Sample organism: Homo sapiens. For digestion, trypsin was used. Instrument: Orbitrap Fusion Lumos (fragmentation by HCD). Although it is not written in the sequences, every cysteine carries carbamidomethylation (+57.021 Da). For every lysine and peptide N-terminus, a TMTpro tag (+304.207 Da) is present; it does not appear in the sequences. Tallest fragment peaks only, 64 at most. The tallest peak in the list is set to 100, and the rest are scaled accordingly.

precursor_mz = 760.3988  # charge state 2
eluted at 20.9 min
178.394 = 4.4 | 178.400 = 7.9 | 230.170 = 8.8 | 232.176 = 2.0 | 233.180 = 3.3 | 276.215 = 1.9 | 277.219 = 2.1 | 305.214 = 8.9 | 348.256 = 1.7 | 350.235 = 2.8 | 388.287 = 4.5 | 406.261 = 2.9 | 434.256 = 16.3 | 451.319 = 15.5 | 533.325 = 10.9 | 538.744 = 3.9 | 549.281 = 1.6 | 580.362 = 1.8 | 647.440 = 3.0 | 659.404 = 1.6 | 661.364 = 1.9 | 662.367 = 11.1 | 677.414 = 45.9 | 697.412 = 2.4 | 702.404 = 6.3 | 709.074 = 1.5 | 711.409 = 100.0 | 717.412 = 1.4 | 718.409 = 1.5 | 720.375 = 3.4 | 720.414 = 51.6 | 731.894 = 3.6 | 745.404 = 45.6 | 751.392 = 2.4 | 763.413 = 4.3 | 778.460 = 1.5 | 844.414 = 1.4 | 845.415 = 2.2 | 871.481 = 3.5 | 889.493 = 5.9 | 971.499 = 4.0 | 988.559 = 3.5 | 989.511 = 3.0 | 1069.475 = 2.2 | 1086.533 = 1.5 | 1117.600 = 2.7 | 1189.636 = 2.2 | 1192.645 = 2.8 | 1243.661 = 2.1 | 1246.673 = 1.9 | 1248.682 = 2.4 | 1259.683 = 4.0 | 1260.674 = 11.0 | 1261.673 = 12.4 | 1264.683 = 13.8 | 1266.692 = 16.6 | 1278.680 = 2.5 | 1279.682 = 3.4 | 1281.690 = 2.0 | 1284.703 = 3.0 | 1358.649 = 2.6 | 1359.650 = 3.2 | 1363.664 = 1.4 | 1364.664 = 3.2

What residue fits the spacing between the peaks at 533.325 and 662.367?
The difference is 129.042, which corresponds to glutamate (E), residue mass 129.043.

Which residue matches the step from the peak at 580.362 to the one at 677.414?
Peak-to-peak difference 97.052; matches proline (P), residue mass 97.053.

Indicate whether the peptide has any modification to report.
Yes, report phosphorylation on T4.

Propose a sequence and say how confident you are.
EVET[Phospho]PEK
Assignment confidence: confident, 99%

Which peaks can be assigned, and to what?
711.409,precursor-H3PO4^2+
677.414,y3
745.404,b4-H3PO4
434.256,b1
451.319,y1
662.367,b3
533.325,b2
305.214,cleaved tag
889.493,y5-H3PO4
971.499,b6-H3PO4
988.559,y6-H3PO4
406.261,a1
751.392,precursor-H2O^2+
1069.475,b6
580.362,y2
659.404,y3-H2O
1086.533,y6